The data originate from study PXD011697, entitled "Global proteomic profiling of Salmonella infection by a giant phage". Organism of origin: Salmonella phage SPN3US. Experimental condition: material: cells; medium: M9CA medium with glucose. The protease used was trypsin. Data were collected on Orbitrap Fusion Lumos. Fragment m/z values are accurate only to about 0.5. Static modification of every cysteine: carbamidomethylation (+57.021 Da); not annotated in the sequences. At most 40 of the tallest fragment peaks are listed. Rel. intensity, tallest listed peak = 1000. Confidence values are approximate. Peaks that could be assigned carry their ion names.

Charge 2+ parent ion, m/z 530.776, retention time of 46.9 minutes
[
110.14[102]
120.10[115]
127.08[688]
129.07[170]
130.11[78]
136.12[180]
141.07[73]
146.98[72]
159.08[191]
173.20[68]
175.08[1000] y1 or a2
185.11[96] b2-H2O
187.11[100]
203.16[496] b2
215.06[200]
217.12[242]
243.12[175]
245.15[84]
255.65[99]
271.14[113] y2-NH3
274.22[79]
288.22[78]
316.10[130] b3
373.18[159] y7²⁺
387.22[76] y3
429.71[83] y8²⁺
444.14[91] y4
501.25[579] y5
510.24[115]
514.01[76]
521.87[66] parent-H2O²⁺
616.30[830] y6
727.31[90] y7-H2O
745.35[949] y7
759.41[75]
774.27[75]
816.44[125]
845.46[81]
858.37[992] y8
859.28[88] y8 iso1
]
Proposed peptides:
1. AMLEDGGVIR (high)
Molecular formula: C44H77N13O15S; Intensity explained: 64%; Bonds covered: 6 of 9; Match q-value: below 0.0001; Precursor neutral mass: 1059.537 Da; Order taken from the database: A1-M2, V8-R10